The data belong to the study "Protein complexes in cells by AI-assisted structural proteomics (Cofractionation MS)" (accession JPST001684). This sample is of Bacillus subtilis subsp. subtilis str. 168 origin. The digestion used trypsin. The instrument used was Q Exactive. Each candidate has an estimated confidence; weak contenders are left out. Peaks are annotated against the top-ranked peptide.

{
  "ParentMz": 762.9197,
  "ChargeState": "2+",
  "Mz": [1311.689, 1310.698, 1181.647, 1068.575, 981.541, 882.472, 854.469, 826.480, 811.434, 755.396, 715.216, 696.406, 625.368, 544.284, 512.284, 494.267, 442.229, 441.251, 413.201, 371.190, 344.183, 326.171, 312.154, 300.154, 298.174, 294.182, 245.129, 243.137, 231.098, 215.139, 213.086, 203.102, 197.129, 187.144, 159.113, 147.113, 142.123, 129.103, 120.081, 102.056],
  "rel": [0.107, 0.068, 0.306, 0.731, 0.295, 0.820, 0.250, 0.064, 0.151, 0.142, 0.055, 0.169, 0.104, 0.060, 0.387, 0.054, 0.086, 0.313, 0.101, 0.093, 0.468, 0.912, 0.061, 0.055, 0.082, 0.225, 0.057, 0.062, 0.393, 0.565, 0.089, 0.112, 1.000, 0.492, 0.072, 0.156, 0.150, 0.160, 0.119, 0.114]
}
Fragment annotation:
y1 +K: 147.11
y2 +F: 294.18
y3 +F: 441.25
y4 +A: 512.28
y5 +L: 625.37
y6 +A: 696.41
y7 +D: 811.43
y8 +A: 882.47
y9 +V: 981.54
y10 +S: 1068.58
y11 +L: 1181.65
y12 +E: 1310.70
b2 +IT: 215.14
b3 +E: 344.18
y1-H2O: 129.10
b2-H2O: 197.13
b3-H2O: 326.17
a2: 187.14
int TE-CO: 203.10
int TE-H2O: 213.09
int TE: 231.10
int DAL: 300.15
int ADAL: 371.19
immonium E: 102.06
immonium F: 120.08
Interpretation: ITELSVADALAFFK
Estimated probability: 99%
Chemical formula: C72H113N15O21 | Intensity explained: 86% | Bond coverage: 12 of 13 | Protein's organism: Bacillus subtilis | Neutral mass: 1523.825 Da | Residues whose order the peaks leave open: I1-T2